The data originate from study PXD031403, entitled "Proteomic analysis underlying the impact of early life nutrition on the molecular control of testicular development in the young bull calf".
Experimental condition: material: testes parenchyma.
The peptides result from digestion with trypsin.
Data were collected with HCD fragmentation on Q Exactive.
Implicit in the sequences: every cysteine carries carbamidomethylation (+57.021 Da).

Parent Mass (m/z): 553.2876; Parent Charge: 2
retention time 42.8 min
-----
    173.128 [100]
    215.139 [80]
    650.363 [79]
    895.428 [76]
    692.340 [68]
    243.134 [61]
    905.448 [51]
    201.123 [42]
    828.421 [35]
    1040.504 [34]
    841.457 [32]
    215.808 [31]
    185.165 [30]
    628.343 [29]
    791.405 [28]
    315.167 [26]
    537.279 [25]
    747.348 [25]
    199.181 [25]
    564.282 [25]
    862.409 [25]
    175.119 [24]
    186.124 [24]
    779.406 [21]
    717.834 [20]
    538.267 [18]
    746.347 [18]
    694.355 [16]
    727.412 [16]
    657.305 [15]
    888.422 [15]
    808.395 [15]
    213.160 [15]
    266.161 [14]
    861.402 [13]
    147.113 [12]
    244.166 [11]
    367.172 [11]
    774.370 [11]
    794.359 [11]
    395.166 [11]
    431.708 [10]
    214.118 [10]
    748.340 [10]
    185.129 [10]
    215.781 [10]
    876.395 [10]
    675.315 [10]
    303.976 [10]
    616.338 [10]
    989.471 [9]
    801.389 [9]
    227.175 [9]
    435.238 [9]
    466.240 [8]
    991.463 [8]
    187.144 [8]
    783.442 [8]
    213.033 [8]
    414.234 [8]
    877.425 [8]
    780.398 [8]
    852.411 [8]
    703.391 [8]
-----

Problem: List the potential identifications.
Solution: {"SLNVQEM[+15.9949]LR": "99%"}

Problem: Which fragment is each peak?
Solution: 175.119 = y1, 435.238 = y3, 564.282 = y4, 692.340 = y5, 791.405 = y6, 905.448 = y7, 201.123 = b2, 315.167 = b3, 414.234 = b4, 628.343 = y5-CH4SO, 675.315 = y5-NH3, 727.412 = y6-CH4SO, 774.370 = y6-NH3, 841.457 = y7-CH4SO, 888.422 = y7-NH3, 173.128 = a2

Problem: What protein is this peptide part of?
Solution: Cholesterol side-chain cleavage enzyme, mitochondrial (CYP11A1, P00189), residues 344 to 352.

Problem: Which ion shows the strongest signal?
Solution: The ion a2 accounts for m/z 173.128: the first 2 residues (SL), charge 1+, minus CO.

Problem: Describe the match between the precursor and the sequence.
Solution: From the calculated m/z, 553.2871, an error of +0.8 ppm follows.

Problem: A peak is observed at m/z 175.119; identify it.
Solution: The signal at m/z 175.119 is annotated y1: the last residue (R), charge 1+.